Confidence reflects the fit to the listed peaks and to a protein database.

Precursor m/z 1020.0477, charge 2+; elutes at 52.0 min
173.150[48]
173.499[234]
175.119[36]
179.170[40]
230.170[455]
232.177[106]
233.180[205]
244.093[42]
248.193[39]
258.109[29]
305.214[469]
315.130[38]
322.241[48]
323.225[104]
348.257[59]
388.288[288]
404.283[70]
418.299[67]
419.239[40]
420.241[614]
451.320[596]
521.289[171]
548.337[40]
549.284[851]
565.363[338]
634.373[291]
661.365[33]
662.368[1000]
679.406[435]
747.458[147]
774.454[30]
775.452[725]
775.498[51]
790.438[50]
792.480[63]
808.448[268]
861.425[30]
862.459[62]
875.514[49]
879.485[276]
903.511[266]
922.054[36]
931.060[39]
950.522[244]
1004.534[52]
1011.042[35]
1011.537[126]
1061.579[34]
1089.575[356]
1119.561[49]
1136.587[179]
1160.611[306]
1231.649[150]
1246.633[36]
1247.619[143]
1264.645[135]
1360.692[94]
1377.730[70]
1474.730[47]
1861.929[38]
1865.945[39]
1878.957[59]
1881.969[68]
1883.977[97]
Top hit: [+304.2071]-DELIQDAAAENNK[+304.2071]
Chance of being right: 0.99
Alternatives: -
Mods: a TMTpro tag on the N-terminus and a TMTpro tag on K13 | Calculated monoisotopic mass: 2038.0828 Da | Source protein: Golgin B1 (Golgb1, G3V6A8) | Location: 2472-2484 | Taxon: Rattus norvegicus | Precursor neutral mass: 2038.081 Da
Identified fragments: internal QD (244.093); internal DAA (258.109); whole tag (305.214); internal QDA (315.130); b1 (420.241); y1 (451.320); a2 (521.289); y2-NH3 (548.337); b2 (549.284); y2 (565.363); a3 (634.373); b3 (662.368); y3 (679.406); a4 (747.458); b4 (775.452); y4-H2O (790.438); y4 (808.448); y5-NH3 (862.459); a5 (875.514); y5 (879.485); b5 (903.511); y6 (950.522); y7-NH3 (1004.534); precursor-H2O(2+) (1011.042); precursor-NH3(2+) (1011.537); a7 (1061.579); b7 (1089.575); y8-NH3 (1119.561); y8 (1136.587); b8 (1160.611); b9 (1231.649); y9-H2O (1246.633); y9-NH3 (1247.619); y9 (1264.645); b10 (1360.692); y10 (1377.730); b11 (1474.730)

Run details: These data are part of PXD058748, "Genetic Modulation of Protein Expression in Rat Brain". Derived from Rattus norvegicus. Conditions of this sample: material: whole brain. Protease for the digest: trypsin. Spectra from Orbitrap Fusion, fragmentation method HCD.